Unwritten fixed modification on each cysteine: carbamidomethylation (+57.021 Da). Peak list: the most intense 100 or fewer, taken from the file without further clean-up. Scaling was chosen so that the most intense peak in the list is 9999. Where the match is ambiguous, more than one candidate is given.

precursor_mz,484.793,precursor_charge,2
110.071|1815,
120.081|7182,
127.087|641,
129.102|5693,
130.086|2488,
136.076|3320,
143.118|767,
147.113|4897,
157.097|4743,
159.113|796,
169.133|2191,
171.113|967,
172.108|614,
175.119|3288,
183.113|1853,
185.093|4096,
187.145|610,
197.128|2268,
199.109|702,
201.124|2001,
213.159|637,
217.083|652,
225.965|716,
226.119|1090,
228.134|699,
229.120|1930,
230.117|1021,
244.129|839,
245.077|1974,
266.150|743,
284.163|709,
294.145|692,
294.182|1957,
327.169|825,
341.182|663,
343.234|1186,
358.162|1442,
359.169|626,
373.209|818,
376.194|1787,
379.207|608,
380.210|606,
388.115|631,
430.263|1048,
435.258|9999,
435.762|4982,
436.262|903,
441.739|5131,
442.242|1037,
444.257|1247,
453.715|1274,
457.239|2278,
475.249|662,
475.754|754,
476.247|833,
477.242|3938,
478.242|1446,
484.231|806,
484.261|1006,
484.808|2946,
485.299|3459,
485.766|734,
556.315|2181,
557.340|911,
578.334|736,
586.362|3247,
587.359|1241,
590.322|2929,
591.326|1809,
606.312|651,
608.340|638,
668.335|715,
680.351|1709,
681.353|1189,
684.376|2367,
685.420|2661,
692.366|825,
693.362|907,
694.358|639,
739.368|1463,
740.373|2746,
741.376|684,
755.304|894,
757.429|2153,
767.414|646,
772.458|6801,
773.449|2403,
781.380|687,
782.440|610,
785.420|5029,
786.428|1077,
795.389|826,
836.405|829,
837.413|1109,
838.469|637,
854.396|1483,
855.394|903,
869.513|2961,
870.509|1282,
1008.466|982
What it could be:
1. VPSVGVSPVK [high, 99%]
Modified residues: none; Elemental formula: C44H77N11O13; Calculated monoisotopic mass: 967.5702 Da; Bonds covered: 7 of 9; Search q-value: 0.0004; Observed mass: 967.571 Da
Ion assignments:
y1-H2O	129.10
y1-NH3	130.09
y1	147.11
a2	169.13
b2	197.13
internal SVG-H2O	226.12
internal SVG	244.13
b3-H2O	266.15
b3	284.16
internal PSVG	341.18
y3	343.23
y4	430.26
y9 2+	435.26
y9 2+ isotope	435.76
y9 2+ 2nd isotope	436.26
y6	586.36
b7-H2O	608.34
y7	685.42
y8	772.46
y9	869.51
y9 isotope	870.51
Likely co-fragmented peptide: IDEVEEM(+15.99)LTSNR (3+, m/z 484.56): y1 175.12, b2 229.12, b3 358.16, y3 376.19, y4 477.24, y5 590.32

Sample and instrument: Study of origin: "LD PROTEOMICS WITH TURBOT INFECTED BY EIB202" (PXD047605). Taxonomy: Scophthalmus maximus. Recorded for this sample: material: liver lipid droplets; time: 48 hours post-injection; treatment: PBS injection (control). enzyme=trypsin. MS/MS on Q Exactive HF, fragmentation by HCD.